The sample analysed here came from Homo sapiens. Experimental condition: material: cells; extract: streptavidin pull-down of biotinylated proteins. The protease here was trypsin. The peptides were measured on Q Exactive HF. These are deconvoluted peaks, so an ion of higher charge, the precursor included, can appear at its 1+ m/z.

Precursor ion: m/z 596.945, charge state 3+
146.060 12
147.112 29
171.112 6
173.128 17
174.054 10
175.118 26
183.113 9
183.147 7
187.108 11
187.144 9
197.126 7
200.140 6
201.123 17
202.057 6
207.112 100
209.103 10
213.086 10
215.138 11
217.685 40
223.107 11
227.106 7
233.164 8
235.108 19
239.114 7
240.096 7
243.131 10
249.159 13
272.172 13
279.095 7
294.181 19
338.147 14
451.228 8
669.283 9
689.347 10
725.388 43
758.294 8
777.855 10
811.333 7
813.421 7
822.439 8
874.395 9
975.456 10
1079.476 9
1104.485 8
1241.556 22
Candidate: AYLEAHETFNEW(kyn)FK
Reliability: fairly high
Mods: oxidation to kynurenine on W12
Monoisotopic mass: 1787.8155 Da
Intensity explained: 38%
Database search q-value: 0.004
Precursor neutral mass: 1787.813 Da
Peak annotations: y1+ (147.112); y2+ (294.181); y6+ (874.395); y7+ (975.456); y8+ (1104.485); y9+ (1241.556); y12++ (777.855); b2+ (235.108); a2+ (207.112); int(EAH) (338.147); int(LEAH) (451.228)